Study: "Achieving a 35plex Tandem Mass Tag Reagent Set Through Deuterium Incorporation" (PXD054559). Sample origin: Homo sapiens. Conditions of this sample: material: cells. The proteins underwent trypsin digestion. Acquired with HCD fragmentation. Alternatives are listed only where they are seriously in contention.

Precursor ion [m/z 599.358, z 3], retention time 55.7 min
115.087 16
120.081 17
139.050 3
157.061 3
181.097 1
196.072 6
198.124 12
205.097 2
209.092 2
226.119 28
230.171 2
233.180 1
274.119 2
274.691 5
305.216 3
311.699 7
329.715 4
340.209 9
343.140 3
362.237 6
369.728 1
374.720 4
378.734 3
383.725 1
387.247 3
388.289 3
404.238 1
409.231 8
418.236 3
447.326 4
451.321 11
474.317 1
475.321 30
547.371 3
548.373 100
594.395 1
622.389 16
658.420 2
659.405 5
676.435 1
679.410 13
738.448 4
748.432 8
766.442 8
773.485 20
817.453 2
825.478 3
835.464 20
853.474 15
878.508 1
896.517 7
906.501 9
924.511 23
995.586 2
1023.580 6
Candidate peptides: {"[+304.2071]-GIFGSSAVPQPK[+304.2071]": "99%"}
Modified residues: a TMTpro tag on the N-terminus and a TMTpro tag on K12
Theoretical neutral mass: 1795.0489 Da
Protein match: Lysine-specific histone demethylase 1A (KDM1A, O60341)
Position in protein: 733-744
Protein's organism: Homo sapiens
Precursor neutral mass: 1795.052 Da
Residues the ladder does not order: none
Marked peaks:
451.321	y1
548.373	y2
274.691	y2(2+)
676.435	y3
773.485	y4
387.247	y4(2+)
362.237	b1
475.321	b2
622.389	b3
679.410	b4
766.442	b5
853.474	b6
924.511	b7
1023.580	b8
658.420	y3-18
659.405	y3-17
378.734	y4-17(2+)
748.432	b5-18
835.464	b6-18
906.501	b7-18
447.326	a2
594.395	a3
738.448	a5
825.478	a6
896.517	a7
995.586	a8
198.124	int PQ-28
205.097	int FG
226.119	int PQ
120.081	immonium F
305.216	cleaved tag